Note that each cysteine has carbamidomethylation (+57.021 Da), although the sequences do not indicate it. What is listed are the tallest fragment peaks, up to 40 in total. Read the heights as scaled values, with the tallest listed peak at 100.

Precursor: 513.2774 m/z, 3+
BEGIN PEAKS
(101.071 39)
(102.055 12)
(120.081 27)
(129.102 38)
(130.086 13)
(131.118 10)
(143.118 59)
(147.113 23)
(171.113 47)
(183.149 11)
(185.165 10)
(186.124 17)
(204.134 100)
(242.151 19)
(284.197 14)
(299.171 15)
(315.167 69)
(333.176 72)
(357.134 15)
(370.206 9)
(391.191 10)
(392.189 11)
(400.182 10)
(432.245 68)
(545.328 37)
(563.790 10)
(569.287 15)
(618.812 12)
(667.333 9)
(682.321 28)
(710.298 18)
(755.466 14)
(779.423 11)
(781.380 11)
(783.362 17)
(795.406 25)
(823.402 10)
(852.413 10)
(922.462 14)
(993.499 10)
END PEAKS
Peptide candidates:
#1 LGIQAFEPILVEGK, carrying an aluminium ion in place of three protons (+23.958 Da) at an undetermined site, 90%
Measured neutral mass: 1536.810 Da
Peaks accounted for:
BEGIN PEAKS
(101.071 39) Q immonium
(102.055 12) E immonium
(120.081 27) F immonium
(129.102 38) y1-H2O
(130.086 13) y1-NH3
(131.118 10) n/a
(143.118 59) a2
(147.113 23) y1
(171.113 47) b2
(183.149 11) n/a
(185.165 10) n/a
(186.124 17) y2-H2O
(204.134 100) y2
(242.151 19) int. IQ
(284.197 14) b3
(299.171 15) int. GIQ
(315.167 69) y3-H2O
(333.176 72) y3
(357.134 15) n/a
(370.206 9) int. GIQA
(391.191 10) n/a
(392.189 11) n/a
(400.182 10) n/a
(432.245 68) y4
(545.328 37) y5
(563.790 10) y10 2+
(569.287 15) n/a
(618.812 12) y11-H2O 2+
(667.333 9) n/a
(682.321 28) n/a
(710.298 18) n/a
(755.466 14) y7
(779.423 11) n/a
(781.380 11) n/a
(783.362 17) b7
(795.406 25) n/a
(823.402 10) n/a
(852.413 10) n/a
(922.462 14) n/a
(993.499 10) b9
END PEAKS

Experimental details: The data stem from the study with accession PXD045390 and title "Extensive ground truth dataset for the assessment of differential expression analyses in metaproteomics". The digest was prepared with trypsin. Peptides were fragmented with HCD and the spectra were recorded on Orbitrap Exploris 480.